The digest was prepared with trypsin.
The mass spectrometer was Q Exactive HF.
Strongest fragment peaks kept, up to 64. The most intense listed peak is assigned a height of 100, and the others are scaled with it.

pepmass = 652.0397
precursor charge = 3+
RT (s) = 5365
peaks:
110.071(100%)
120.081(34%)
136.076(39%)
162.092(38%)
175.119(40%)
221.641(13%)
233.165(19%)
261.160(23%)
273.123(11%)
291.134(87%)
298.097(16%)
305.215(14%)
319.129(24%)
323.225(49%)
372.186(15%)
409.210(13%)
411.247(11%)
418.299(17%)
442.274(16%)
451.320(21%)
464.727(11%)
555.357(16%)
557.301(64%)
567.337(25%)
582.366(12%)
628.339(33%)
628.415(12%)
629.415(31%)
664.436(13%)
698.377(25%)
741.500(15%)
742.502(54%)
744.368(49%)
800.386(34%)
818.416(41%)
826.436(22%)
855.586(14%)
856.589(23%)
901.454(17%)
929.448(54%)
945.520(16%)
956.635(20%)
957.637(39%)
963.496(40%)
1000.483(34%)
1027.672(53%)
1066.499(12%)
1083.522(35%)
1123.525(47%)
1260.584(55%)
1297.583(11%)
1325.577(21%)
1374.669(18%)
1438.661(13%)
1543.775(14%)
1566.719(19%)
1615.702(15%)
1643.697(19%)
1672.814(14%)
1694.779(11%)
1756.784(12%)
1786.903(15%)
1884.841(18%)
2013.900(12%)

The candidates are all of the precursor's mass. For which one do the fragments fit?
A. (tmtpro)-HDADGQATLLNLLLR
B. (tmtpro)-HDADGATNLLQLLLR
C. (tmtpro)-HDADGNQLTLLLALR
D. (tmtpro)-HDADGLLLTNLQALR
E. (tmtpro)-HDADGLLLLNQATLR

A. Matched ions (b and y): 10 for A, 7 for B, 7 for C, 7 for D and 7 for E.

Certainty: very strong, 99%
Annotation: 110.071 = Imm-H | 175.119 = y1 | 221.641 = b1^2 | 305.215 = whole tag | 372.186 = b4^2 | 442.274 = b1 | 464.727 = b6^2 | 557.301 = b2 | 628.339 = b3 | 628.415 = y5 | 741.500 = y6 | 800.386 = b5